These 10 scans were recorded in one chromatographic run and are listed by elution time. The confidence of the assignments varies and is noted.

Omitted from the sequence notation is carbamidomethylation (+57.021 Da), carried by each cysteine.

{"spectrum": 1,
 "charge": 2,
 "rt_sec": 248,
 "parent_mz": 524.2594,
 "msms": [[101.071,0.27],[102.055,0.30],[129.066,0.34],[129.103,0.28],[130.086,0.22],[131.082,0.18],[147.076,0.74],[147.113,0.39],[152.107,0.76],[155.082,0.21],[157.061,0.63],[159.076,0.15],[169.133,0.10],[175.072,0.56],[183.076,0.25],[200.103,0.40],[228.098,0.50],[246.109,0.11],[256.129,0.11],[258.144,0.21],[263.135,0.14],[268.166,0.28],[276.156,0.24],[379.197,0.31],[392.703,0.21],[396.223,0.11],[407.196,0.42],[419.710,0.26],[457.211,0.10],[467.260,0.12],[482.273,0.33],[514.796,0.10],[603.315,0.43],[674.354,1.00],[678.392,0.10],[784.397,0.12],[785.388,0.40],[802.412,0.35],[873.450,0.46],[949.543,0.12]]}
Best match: SSAQAK(+68.03)MEK [very high, 99%]
Formula: C43H74N12O16S
Precursor error: -2.3 ppm
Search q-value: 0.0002
Order taken from the database: none
Interpreted peaks: immonium Q (101.071), immonium E (102.055), y1-H2O (129.103), y1-NH3 (130.086), int SA-CO (131.082), a2 (147.076), y1 (147.113), b2-H2O (157.061), int SA (159.076), b2 (175.072), int AQ (200.103), b3-H2O (228.098), b3 (246.109), y2-H2O (258.144), int AK(+68.03) (268.166), y2 (276.156), y6-H2O++ (392.703), int QAK(+68.03) (396.223), y3 (407.196), int K(+68.03)ME (457.211), int AQAK(+68.03) (467.260), y4 (603.315), y5 (674.354), y6-H2O (784.397), y6-NH3 (785.388), y6 (802.412), y7 (873.450)

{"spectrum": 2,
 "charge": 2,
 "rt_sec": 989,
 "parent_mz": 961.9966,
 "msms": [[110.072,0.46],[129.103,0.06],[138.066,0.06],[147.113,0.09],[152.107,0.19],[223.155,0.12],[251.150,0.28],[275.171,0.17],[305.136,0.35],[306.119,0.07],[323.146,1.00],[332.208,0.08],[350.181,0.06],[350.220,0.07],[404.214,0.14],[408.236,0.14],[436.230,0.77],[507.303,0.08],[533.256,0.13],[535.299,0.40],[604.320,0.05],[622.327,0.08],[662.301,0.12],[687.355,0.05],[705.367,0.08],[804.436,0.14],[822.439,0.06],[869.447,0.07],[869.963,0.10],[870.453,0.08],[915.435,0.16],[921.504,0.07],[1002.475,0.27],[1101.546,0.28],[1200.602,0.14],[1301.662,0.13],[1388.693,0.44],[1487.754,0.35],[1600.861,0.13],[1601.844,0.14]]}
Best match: NAHLVSTVVSGK(+68.03)EEEGAK [very high, 99%]
Formula: C82H135N23O30
Precursor error: +2.1 ppm
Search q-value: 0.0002
Order taken from the database: N1-A2, G11-K12, G16-A17
Interpreted peaks: immonium H (110.072), y1-H2O (129.103), y1 (147.113), int HL-CO (223.155), int HL (251.150), y3 (275.171), b3-H2O (305.136), b3-NH3 (306.119), b3 (323.146), int HLV (350.220), y4 (404.214), a4 (408.236), b4 (436.230), a5 (507.303), y5 (533.256), b5 (535.299), b6-H2O (604.320), b6 (622.327), y6 (662.301), b13-NH3++ (687.355), b7-H2O (705.367), b8-H2O (804.436), b8 (822.439), y16++ (869.447), y8 (915.435), b9 (921.504), y9 (1002.475), y10 (1101.546), y11 (1200.602), y12 (1301.662), y13 (1388.693), y14 (1487.754), y15 (1600.861)

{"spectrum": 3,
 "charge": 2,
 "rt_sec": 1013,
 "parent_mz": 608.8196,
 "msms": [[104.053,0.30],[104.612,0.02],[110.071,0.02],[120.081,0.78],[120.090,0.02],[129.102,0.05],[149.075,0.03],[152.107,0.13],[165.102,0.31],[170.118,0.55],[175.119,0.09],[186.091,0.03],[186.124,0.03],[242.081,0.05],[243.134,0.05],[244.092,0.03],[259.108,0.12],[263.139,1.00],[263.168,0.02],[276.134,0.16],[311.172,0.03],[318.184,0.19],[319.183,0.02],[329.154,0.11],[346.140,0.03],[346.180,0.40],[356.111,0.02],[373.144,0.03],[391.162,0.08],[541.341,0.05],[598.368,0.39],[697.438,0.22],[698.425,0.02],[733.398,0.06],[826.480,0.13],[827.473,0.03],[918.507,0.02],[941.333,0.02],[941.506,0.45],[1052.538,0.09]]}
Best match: FQDEVGGK(+68.03)LR [very high, 99%]
Formula: C54H85N15O17
Precursor error: -0.1 ppm
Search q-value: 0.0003
Order taken from the database: F1-Q2, G7-L9
Interpreted peaks: immonium F (120.081), y1 (175.119), int QD (244.092), b2-NH3 (259.108), b2 (276.134), int GGK(+68.03) (311.172), b3 (391.162), y4 (541.341), y5 (598.368), y6 (697.438), y7 (826.480), y8 (941.506), y9-NH3 (1052.538)

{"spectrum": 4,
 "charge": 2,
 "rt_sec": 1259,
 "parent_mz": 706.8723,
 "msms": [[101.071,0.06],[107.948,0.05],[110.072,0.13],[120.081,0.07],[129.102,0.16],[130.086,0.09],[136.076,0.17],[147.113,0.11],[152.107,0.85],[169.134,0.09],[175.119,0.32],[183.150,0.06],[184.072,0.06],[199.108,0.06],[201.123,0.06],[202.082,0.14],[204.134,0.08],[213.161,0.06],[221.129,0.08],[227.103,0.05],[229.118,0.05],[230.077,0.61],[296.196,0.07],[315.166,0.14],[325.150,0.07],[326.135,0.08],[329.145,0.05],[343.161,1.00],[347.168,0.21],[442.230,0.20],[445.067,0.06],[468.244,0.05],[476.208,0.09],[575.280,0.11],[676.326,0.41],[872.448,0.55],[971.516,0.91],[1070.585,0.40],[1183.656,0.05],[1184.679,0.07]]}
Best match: NDLVVK(+68.03)TVEGDR [very high, 99%]
Formula: C60H101N17O22
Precursor error: -0.5 ppm
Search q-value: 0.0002
Order taken from the database: N1-D2, G10-D11
Interpreted peaks: y1 (175.119), int TV (201.123), a2 (202.082), int LV (213.161), int DL (229.118), b2 (230.077), int VK(+68.03) (296.196), a3 (315.166), b3-H2O (325.150), b3-NH3 (326.135), b3 (343.161), y3 (347.168), b4 (442.230), y4 (476.208), y5 (575.280), y6 (676.326), y7 (872.448), y8 (971.516), y9 (1070.585)

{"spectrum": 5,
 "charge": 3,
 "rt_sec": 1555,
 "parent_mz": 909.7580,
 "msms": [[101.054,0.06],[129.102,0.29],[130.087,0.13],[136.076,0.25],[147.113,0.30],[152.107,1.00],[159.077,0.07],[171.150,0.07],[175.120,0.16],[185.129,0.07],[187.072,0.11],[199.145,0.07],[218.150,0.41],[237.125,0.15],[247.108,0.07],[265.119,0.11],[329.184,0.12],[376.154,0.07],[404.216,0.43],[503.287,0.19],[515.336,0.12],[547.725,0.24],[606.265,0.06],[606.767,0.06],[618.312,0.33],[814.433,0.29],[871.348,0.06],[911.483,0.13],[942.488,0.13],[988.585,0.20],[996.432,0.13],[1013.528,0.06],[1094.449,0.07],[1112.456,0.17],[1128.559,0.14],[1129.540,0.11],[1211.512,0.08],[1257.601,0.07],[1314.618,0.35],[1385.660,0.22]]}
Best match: YTEADQYGTTVIAGEDAQK(+68.03)DVGEAK [very high, 99%]
Formula: C117H179N29O46
Precursor error: -1.4 ppm
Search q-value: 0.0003
Order taken from the database: Y1-T2, E3-Y7, G8-I12, G22-E23
Interpreted peaks: y1-H2O (129.102), y1-NH3 (130.087), immonium Y (136.076), y1 (147.113), int GT (159.077), int IA (185.129), int AD (187.072), y2 (218.150), a2 (237.125), b2-H2O (247.108), b2 (265.119), y3-H2O (329.184), b3-H2O (376.154), y4 (404.216), y5 (503.287), y6 (618.312), y7 (814.433), b7 (871.348), y8 (942.488), y9 (1013.528), b10-H2O (1112.456), y10 (1128.559), b11-H2O (1211.512), y11 (1257.601), y12 (1314.618), y13 (1385.660)

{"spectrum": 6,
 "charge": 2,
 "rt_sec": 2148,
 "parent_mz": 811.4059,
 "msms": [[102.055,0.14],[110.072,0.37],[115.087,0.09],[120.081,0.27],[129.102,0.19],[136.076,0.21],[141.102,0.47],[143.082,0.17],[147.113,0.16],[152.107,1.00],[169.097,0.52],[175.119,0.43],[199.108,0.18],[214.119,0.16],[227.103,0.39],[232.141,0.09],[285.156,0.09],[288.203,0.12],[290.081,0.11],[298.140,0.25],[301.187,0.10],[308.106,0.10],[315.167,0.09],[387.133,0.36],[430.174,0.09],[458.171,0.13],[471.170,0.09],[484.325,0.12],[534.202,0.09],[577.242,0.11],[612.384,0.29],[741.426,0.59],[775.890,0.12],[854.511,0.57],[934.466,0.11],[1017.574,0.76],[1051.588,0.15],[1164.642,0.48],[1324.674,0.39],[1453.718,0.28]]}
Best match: APECFYIEQK(+68.03)LR [very high, 99%]
Formula: C74H112N18O21S
Precursor error: +0.1 ppm
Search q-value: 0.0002
Order taken from the database: none
Interpreted peaks: immonium E (102.055), immonium F (120.081), immonium Y (136.076), a2 (141.102), b2 (169.097), y1 (175.119), int PE-CO (199.108), int PE (227.103), y2 (288.203), int EC (290.081), b3 (298.140), int CF (308.106), int PEC (387.133), a4 (430.174), b4 (458.171), int CFY (471.170), y3 (484.325), int PECF (534.202), y4 (612.384), y5 (741.426), y11++ (775.890), y6 (854.511), y7 (1017.574), y8 (1164.642), y9 (1324.674), y10 (1453.718)

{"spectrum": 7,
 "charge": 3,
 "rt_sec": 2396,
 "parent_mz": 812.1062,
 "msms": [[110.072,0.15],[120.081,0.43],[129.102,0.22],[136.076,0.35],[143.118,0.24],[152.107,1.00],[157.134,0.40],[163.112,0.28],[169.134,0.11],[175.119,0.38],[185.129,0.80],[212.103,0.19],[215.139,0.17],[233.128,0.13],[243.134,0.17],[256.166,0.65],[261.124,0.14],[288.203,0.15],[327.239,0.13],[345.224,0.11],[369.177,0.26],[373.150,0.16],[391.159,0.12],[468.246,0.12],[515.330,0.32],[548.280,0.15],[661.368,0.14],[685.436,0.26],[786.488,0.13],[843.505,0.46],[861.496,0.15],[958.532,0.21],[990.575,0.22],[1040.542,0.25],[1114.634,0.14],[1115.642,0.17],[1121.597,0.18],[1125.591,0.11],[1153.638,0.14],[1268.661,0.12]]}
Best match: LAAVGDKVTDK(+68.03)DYFGTGLGIAVR [low, 55%] or LAAVGDK(+68.03)VTDKDYFGTGLGIAVR [low, 45%]
Too few site-determining ions to place the modification firmly.
Interpreted peaks for the leading candidate: immonium F (120.081), immonium Y (136.076), a2 (157.134), y1 (175.119), b2 (185.129), b3 (256.166), y3 (345.224), y5 (515.330), y7 (685.436), y8 (786.488), y9 (843.505), y10 (990.575), y19++ (1040.542), b22-H2O++ (1121.597), y21++ (1125.591), y11 (1153.638), y12 (1268.661)

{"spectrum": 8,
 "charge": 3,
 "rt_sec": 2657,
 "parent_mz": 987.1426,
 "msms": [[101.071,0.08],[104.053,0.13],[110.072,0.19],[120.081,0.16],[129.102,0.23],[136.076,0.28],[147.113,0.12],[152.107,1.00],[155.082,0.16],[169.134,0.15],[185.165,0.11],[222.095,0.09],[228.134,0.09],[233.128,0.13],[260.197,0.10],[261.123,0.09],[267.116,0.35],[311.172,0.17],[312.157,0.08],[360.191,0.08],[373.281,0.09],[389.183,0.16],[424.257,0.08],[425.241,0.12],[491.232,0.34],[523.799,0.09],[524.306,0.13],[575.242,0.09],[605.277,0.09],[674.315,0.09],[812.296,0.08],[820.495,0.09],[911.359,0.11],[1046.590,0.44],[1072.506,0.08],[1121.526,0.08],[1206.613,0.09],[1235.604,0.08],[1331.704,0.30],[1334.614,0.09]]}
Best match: MYK(+68.03)NIVDGNHQMEPGMPESFNVLLK [high, 90%]
Formula: C131H203N33O39S3
Precursor error: -0.6 ppm
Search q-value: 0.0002
Order taken from the database: M1-K3, V6-E13, P14-M16, P17-E18, S19-V22
Interpreted peaks: immonium Q (101.071), immonium M (104.053), immonium H (110.072), immonium F (120.081), y1-H2O (129.102), immonium Y (136.076), y1 (147.113), int PG (155.082), int NI (228.134), y2 (260.197), a2 (267.116), int K(+68.03)N (311.172), int YK(+68.03) (360.191), y3 (373.281), int K(+68.03)NI (424.257), b3 (491.232), y9++ (523.799), b4 (605.277), int PESFNV (674.315), y7 (820.495), y9 (1046.590), y20++ (1121.526), y12 (1331.704)

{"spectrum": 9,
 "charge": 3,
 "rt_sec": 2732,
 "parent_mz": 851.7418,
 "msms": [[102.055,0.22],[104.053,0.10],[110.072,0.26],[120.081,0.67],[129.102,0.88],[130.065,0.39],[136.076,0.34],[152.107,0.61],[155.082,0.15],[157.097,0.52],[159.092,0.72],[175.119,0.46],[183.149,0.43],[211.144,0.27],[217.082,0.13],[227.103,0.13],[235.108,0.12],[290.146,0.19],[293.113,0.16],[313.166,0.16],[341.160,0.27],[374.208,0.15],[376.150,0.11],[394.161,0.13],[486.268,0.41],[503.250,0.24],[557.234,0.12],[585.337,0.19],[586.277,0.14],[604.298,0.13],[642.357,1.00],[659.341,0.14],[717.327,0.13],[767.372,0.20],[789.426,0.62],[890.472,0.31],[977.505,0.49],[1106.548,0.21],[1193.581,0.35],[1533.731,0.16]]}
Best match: GVEPIYETMPGWSESTFGVK(+68.03)DR [high, 90%]
Formula: C115H169N27O37S
Precursor error: +5.6 ppm
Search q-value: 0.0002
Order taken from the database: G1-V2, E3-Y6, E7-M9, P10-W12
Interpreted peaks: immonium E (102.055), immonium M (104.053), immonium F (120.081), a2 (129.102), immonium Y (136.076), int PG (155.082), b2 (157.097), immonium W (159.092), y1 (175.119), int PI-CO (183.149), int PI (211.144), int SE (217.082), int EP (227.103), y2 (290.146), int YE (293.113), y5-NH3++ (313.166), int PGW (341.160), int PIY (374.208), int YET-H2O (376.150), int YET (394.161), y3 (486.268), int EPIY (503.250), int PGWSE (557.234), y4 (585.337), int PIYET (604.298), y5 (642.357), b6 (659.341), y13++ (767.372), y6 (789.426), y7 (890.472), y8 (977.505), y9 (1106.548), y10 (1193.581), y13 (1533.731)

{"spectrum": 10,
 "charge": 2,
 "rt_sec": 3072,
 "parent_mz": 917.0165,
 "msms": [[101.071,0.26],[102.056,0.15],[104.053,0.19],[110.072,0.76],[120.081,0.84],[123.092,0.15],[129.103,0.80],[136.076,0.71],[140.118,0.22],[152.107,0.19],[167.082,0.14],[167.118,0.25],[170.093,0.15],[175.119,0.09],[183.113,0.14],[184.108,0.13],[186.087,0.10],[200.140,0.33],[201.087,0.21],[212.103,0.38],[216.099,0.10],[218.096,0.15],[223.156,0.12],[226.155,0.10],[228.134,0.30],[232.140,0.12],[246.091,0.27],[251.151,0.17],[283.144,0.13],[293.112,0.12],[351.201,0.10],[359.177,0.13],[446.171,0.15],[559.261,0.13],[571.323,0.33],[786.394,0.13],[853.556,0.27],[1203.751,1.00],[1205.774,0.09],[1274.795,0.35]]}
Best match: AEMNIAPGK(+68.03)PLELLLR [high, 90%]
Formula: C83H141N21O23S
Precursor error: -2.5 ppm
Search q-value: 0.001
Order taken from the database: A1-E2, M3-N4, P7-K9, P10-L15
Interpreted peaks: immonium E (102.056), immonium M (104.053), y1 (175.119), b2 (201.087), int PGK(+68.03) (351.201), int MNI (359.177), b4 (446.171), b5 (559.261), y7 (853.556), y10 (1203.751), y11 (1274.795)

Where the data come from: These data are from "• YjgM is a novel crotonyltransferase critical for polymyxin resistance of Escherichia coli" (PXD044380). organism=Escherichia coli. Experimental condition: material: whole-cell protein; genotype: wild type; extract: crotonyl-lysine peptide enrichment. Enzyme used for proteolysis: trypsin. Precursors were fragmented using HCD; instrument: Q Exactive.